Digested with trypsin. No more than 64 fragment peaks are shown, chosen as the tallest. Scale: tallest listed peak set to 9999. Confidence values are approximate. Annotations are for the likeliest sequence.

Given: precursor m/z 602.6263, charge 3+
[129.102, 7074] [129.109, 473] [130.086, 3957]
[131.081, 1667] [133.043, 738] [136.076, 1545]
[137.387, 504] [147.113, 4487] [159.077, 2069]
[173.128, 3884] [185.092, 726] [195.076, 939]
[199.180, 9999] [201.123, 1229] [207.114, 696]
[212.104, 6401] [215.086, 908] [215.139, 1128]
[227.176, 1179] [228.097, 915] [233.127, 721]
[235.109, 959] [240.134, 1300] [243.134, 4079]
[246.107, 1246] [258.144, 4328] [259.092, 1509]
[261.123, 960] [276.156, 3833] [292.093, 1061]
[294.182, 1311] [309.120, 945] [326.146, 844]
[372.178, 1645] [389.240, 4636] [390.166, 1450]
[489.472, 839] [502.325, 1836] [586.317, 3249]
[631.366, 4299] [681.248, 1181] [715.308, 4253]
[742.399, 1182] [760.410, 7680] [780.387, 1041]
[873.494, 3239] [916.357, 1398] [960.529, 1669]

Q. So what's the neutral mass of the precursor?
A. 1804.857 Da, where the mass equals 3 times (m/z − 1.00728).

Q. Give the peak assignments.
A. 147.113 -> y1+ +K, 276.156 -> y2+ +E, 389.240 -> y3+ +L, 502.325 -> y4+ +I, 631.366 -> y5+ +E, 760.410 -> y6+ +E, 873.494 -> y7+ +L, 960.529 -> y8+ +S, 212.104 -> b2+ +NP, 326.146 -> b3+ +N, 715.308 -> b6+ +PYE, 129.102 -> y1-H2O+, 130.086 -> y1-NH3+, 258.144 -> y2-H2O+, 742.399 -> y6-H2O+, 195.076 -> b2-NH3+, 309.120 -> b3-NH3+, 916.357 -> b8-NH3+, 173.128 -> internal SL-CO, 199.180 -> internal IL-CO, 201.123 -> internal SL, 215.139 -> internal LE-CO, 227.176 -> internal IL, 233.127 -> internal PY-CO, 243.134 -> internal LE, 259.092 -> internal EE, 261.123 -> internal PY, 372.178 -> internal LEE, 390.166 -> internal PYE, 136.076 -> imm(Y)

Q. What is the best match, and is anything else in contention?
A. NPNPYEMSLEEILEK (prob. 99%)

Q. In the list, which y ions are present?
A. y1, y2, y3, y4, y5, y6, y7 and y8.

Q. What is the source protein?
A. Aminodeoxyfutalosine synthase (mqnE_1, A0AAD1G3H0, Helicobacter pylori), residues 88 to 102 (not unique: other genes encoding it, 4).